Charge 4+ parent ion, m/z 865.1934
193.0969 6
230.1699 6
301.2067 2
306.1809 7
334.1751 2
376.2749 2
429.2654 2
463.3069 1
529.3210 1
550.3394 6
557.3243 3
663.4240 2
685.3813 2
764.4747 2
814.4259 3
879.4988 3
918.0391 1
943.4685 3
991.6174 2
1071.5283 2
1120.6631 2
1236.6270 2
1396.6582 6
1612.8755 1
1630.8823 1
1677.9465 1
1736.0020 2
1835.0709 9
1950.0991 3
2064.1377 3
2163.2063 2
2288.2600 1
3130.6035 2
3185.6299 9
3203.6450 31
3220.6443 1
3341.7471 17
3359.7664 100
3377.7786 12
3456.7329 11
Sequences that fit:
1. [TMT6plex]-AQQQEEQGS[Phospho]VNDVK[TMT6plex]EEEK[TMT6plex]EEK[TMT6plex] (prob. 99%)
Mods: a TMT 6/10/11-plex tag on the N-terminus, phosphorylation on S9, a TMT 6/10/11-plex tag on K14, a TMT 6/10/11-plex tag on K18 and a TMT 6/10/11-plex tag on K21; Molecular formula: C131[13C]16H242N33[15N]4O55P; Monoisotopic mass: 3456.7433 Da; Mass error: +0.4 ppm; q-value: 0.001; Protein: Ribosomal biogenesis protein LAS1L (LAS1L, Q9Y4W2); Location: 552-572; Protein's organism: Homo sapiens; Measured neutral mass: 3456.744 Da; Order taken from the database: G8-S9, K14-E16, K18-E20
Explained peaks:
ion	m/z
intact tag	230.1699
b1	301.2067
y1	376.2749
b2	429.2654
b3	557.3243
b4	685.3813
b5	814.4259
y9++	918.0391
b6	943.4685
y4	991.6174
b7	1071.5283
y5	1120.6631
y8	1736.0020
y9	1835.0709
y10	1950.0991
y11	2064.1377
y12	2163.2063

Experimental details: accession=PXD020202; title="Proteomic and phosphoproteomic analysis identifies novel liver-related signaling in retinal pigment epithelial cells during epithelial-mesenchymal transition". Taxon: Homo sapiens. Experimental condition: strain: hiPSC-derived retinal pigment epithelium (from IMR-90 fibroblast iPSCs); material: cells. Cleavage enzyme: trypsin. Tandem mass spectra were obtained on Q Exactive. Processing: isotope clusters collapsed and converted to charge 1; other peaks left as measured.